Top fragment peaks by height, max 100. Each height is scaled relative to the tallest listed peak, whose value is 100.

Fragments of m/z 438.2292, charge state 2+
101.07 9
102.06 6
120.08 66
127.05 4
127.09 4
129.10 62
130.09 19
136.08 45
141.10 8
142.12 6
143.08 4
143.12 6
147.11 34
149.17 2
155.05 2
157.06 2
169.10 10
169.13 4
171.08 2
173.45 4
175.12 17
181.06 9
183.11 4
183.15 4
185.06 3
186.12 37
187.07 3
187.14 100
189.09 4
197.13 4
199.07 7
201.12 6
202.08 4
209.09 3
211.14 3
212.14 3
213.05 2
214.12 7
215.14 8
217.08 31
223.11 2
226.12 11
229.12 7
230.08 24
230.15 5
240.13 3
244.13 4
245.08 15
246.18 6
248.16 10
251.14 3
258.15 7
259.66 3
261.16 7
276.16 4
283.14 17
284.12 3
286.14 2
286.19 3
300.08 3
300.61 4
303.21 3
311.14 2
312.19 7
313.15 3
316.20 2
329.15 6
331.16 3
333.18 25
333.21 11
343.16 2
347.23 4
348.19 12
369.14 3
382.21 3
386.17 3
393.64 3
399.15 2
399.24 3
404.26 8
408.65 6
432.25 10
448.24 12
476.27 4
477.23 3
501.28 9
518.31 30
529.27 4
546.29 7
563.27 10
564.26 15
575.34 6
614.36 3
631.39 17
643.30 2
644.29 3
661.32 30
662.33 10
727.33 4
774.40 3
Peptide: TIDNVGEK
Probability correct: 0.99
PTMs: none | Theoretical neutral mass: 874.4396 Da | Precursor error: +4.8 ppm | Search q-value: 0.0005 | Taxon: Fusobacterium nucleatum | Measured neutral mass: 874.444 Da | Order not fixed by the main ion series: none
Peak assignments: 147.11 = y1+; 276.16 = y2+; 333.18 = y3+; 432.25 = y4+; 546.29 = y5+; 661.32 = y6+; 331.16 = y6++; 774.40 = y7+; 215.14 = b2+; 129.10 = y1-H2O+; 130.09 = y1-NH3+; 258.15 = y2-H2O+; 643.30 = y6-H2O+; 644.29 = y6-NH3+; 197.13 = b2-H2O+; 187.14 = a2+; 286.14 = int(VGE); 329.15 = int(DNV); 343.16 = int(IDN); 386.17 = int(DNVG); 102.06 = immonium E

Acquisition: In terms of species, the sample is from Fusobacterium nucleatum subsp. nucleatum ATCC 23726. The digestion used trypsin. The measurements used Orbitrap Fusion as the mass spectrometer and HCD for fragmentation.